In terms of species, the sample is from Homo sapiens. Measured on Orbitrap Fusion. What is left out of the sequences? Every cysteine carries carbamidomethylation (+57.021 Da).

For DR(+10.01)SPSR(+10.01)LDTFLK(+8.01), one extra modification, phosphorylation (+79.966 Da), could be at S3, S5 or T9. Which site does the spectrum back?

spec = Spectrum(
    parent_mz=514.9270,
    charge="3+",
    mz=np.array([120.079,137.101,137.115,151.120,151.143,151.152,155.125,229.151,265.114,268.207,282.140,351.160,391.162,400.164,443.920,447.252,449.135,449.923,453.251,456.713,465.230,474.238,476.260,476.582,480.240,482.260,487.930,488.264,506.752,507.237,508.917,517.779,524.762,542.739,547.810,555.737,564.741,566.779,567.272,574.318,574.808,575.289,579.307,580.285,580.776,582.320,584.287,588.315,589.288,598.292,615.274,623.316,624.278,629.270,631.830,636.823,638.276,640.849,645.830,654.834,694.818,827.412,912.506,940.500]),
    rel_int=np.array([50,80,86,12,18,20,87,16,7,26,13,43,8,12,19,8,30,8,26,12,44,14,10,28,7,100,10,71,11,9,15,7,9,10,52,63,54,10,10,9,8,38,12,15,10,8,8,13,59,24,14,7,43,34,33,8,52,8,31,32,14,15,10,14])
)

A fit to b3 at 449.135 and y9^2 at 547.810 is obtained with S3 and not with S5. Localization to S3 is in line with b6^2 at 400.164, b3 at 449.135 and y9^2 at 547.810; localization to T9 is not. The modification is assigned to S3: DR(+10.01)S(+79.97)PSR(+10.01)LDTFLK(+8.01).

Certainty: 99%
Assignments: {"155.125": "y1 +K(+8.01)", "268.207": "y2 +L", "547.810": "y9^2", "476.582": "y11^3 +R(+10.01)S(+79.97)", "282.140": "b2 +DR(+10.01)", "449.135": "b3 +S(+79.97)", "400.164": "b6^2 +PSR(+10.01)", "564.741": "b9^2 +LDT", "638.276": "b10^2 +F", "694.818": "b11^2 +L", "137.115": "y1-H2O", "582.320": "y10-H3PO4^2", "265.114": "b2-NH3", "351.160": "b3-H3PO4", "391.162": "b6-H2O^2", "465.230": "b8-H3PO4^2", "555.737": "b9-H2O^2", "589.288": "b10-H3PO4^2", "629.270": "b10-H2O^2", "645.830": "b11-H3PO4^2", "482.260": "parent-H3PO4^3", "508.917": "parent-H2O^3", "579.307": "int. PSR(+10.01)LD", "120.079": "imm(F)"}